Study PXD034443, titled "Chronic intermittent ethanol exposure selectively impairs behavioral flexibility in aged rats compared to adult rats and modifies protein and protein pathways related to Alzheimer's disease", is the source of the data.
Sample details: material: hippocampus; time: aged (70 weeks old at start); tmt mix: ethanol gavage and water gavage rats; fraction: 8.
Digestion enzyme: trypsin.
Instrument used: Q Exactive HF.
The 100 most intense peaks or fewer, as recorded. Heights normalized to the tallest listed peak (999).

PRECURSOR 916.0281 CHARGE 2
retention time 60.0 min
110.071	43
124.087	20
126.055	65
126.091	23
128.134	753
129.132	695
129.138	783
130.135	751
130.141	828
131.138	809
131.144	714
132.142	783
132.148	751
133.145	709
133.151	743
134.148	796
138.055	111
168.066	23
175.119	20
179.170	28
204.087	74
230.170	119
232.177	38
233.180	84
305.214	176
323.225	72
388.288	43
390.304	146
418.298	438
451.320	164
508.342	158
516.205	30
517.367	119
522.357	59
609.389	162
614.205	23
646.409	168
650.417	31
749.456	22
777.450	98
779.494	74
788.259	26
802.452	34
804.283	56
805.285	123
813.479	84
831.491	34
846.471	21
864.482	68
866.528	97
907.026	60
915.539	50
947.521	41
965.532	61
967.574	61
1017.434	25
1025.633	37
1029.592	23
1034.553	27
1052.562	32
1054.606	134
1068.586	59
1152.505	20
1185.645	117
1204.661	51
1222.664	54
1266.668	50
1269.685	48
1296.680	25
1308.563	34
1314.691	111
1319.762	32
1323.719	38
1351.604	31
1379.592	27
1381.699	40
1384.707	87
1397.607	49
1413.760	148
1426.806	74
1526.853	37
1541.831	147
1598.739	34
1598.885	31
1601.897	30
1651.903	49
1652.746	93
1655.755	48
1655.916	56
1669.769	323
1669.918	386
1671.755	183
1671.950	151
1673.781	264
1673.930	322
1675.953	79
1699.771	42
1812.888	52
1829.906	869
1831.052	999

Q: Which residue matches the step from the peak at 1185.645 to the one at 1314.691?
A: The gap amounts to 129.046; the matching residue is glutamate (E) at residue mass 129.043.

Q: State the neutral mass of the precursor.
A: A neutral mass of 1830.042 Da follows from (m/z − 1.00728) × 2.

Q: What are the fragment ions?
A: immonium K(ac)-NH3 (126.091) | tag reporter (128.134) | tag reporter (129.132) | tag reporter (129.138) | tag reporter (130.135) | tag reporter (130.141) | tag reporter (131.138) | tag reporter (131.144) | tag reporter (132.142) | tag reporter (132.148) | tag reporter (133.145) | tag reporter (133.151) | tag reporter (134.148) | whole tag (305.214) | a1 (390.304) | b1 (418.298) | y1 (451.320) | y2 (508.342) | b2 (517.367) | y3 (609.389) | b3 (646.409) | a4 (749.456) | b4 (777.450) | y4 (779.494) | b5-H2O (846.471) | b5 (864.482) | y5 (866.528) | precursor-H2O++ (907.026) | b6-H2O (947.521) | b6 (965.532) | y6 (967.574) | b7-H2O (1034.553) | b7 (1052.562) | y7 (1054.606) | y8 (1185.645) | b8-H2O (1204.661) | b8 (1222.664) | y9-H2O (1296.680) | y9 (1314.691) | b9 (1323.719) | y10 (1413.760) | precursor (1831.052)

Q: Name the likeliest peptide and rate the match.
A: [+304.2071]-IVEMSTSK[+42.0106]TGK[+304.2071]
Conf.: 0.90
Other possibilities: none close

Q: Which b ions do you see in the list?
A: b1, b2, b3, b4, b5, b6, b7, b8 and b9.

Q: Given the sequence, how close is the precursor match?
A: The calculated m/z comes out at 916.0282, for an error of -0.1 ppm.

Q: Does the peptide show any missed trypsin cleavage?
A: None were missed.

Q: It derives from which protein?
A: Eukaryotic translation initiation factor 5A-1 (Eif5a, Q3T1J1), residues 40 to 50; it is shared, with other genes numbering 1.